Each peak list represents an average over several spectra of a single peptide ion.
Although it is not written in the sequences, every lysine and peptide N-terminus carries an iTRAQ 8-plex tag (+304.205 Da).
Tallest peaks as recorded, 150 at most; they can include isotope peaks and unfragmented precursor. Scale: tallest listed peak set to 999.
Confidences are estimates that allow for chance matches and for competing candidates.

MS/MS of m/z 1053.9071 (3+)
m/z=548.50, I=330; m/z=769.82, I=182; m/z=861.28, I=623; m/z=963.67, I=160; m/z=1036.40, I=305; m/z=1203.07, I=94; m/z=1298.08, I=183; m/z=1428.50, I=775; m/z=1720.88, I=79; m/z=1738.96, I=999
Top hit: IELSSLTQTNM[Oxidation]SLPFITATADGPK
Probability correct: 0.60
Other contenders: none
Explained peaks:
548.50 y2
769.82 b11(2+)
861.28 b13-18(2+)
963.67 y7
1298.08 b22-18(2+) or y22-18(2+)
1720.88 b13-18
1738.96 b13

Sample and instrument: The sample material stems from Arabidopsis thaliana. Ions fragmented via CID. Expect fragment mass errors of up to 0.5 m/z.